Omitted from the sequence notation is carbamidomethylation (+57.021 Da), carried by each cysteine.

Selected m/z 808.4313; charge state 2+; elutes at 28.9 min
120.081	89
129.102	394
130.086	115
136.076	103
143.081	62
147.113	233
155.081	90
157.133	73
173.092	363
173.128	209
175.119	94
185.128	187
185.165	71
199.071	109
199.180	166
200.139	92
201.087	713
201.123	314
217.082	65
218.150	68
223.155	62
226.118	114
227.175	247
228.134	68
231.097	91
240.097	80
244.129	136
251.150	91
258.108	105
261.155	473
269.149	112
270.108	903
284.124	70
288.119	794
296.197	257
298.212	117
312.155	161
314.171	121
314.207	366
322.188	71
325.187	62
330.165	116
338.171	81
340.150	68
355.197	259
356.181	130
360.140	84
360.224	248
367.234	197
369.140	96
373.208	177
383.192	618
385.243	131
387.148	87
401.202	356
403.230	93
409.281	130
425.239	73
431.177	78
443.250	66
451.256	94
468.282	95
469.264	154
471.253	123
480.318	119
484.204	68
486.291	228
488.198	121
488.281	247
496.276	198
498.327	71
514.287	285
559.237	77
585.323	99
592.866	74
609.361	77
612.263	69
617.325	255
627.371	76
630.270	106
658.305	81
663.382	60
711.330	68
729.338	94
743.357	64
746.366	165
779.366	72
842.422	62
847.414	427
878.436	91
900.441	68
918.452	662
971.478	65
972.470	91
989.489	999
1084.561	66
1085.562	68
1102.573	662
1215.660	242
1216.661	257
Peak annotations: y1 +K = 147.113, y2 +N = 261.155, y3 +V = 360.224, y4 +Q = 488.281, y5 +E = 617.325, y6 +E = 746.366, y7 +T = 847.414, y8 +A = 918.452, y9 +A = 989.489, y10 +L = 1102.573, y11 +L = 1215.660, b2 +AE = 201.087, b3 +S = 288.119, b4 +L = 401.202, b5 +L = 514.287, b6 +L = 627.371, y1-H2O = 129.102, y1-NH3 = 130.086, y2-NH3 = 244.129, y4-NH3 = 471.253, y6-NH3 = 729.338, y8-H2O = 900.441, y9-H2O = 971.478, y9-NH3 = 972.470, y10-H2O = 1084.561, b3-H2O = 270.108, b4-H2O = 383.192, b5-H2O = 496.276, b6-H2O = 609.361, a2 = 173.092, a4 = 373.208, a5 = 486.291, internal-AA = 143.081, internal-LA-CO = 157.133, internal-SL-CO = 173.128, internal-LA = 185.128, internal-ES-H2O = 199.071, internal-LL-CO = 199.180, internal-QV-CO = 200.139, internal-SL = 201.123, internal-ES = 217.082, internal-LL = 227.175, internal-QV = 228.134, internal-TE = 231.097, internal-EQ-H2O = 240.097, internal-EQ = 258.108, internal-SLL-H2O = 296.197, internal-LLA = 298.212, internal-ESL-H2O = 312.155, internal-SLL = 314.207, internal-ESL = 330.165, internal-TEE = 360.140, internal-EEQ-H2O = 369.140, internal-EEQ = 387.148, internal-ATEE = 431.177, internal-ESLL = 443.250, internal-TEEQ = 488.198, y10-H2O M+1 = 1085.562, y11 M+1 = 1216.661
Potential peptides:
1. AESLLLAATEEQVNK (confidence 0.99)
Calculated monoisotopic mass: 1614.8465 Da | Matched intensity: 79% | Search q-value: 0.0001 | From protein: SAF domain-containing protein (Cthe_0627, A3DD33) | Residues: 230-244 | Protein's organism: Acetivibrio thermocellus | Measured neutral mass: 1614.848 Da | Stretches of unproven order: A1-E2

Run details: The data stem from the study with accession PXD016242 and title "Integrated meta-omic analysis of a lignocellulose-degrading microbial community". Recorded for this sample: organism: SEM1b microbial consortium (Ruminiclostridium thermocellum, Coprothermobacter proteolyticus, Methanothermobacter thermautotrophicus and others); material: cells from culture; medium: spruce cellulose medium; time: 13 h. Digest: trypsin. Fragment spectra were generated by HCD and measured on Q Exactive.